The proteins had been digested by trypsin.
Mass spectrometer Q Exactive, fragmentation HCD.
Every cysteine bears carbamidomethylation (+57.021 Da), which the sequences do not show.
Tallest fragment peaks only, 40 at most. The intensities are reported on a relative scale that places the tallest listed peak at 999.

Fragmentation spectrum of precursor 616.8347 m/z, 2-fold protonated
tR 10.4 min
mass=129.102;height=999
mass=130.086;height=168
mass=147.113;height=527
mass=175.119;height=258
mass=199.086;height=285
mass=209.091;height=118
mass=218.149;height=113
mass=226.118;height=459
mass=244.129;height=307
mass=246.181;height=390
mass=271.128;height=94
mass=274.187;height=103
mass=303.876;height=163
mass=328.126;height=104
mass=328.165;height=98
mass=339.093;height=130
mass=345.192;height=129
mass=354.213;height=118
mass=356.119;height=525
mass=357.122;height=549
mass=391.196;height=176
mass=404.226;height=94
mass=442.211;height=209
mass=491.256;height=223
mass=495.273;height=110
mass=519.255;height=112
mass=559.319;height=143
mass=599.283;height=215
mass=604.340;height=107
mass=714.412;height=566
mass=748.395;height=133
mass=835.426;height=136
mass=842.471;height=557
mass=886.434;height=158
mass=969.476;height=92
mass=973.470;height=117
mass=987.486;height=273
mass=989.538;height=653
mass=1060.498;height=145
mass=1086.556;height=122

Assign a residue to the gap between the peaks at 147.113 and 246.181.
The interval measures 99.068 and matches valine (V), residue mass 99.068.

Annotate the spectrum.
y1 +K: 147.113
y2 +V: 246.181
y6: 714.412
y8 +GA: 842.471
y9 +F: 989.538
y9++: 495.273
y10++ +K: 559.319
b2 +N[Deamidated]K: 244.129
b3 +F: 391.196
b5 +GA: 519.255
b9: 987.486
b10 +V: 1086.556
y1-H2O: 129.102
y1-NH3: 130.086
b2-H2O: 226.118
b6-NH3: 599.283
b9-H2O: 969.476
int PQK: 354.213
int KFGA: 404.226

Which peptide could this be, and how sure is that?
N[Deamidated]KFGAPQKDVK
Estimated probability: 99%
Other contenders: nothing close

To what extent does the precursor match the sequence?
The error is -1.0 ppm relative to the theoretical m/z of 616.8353.

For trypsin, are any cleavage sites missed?
2 skipped, after K2 and K8.

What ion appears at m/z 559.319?
The peak at m/z 559.319 is y10++: the last 10 residues (KFGAPQKDVK), charge 2+.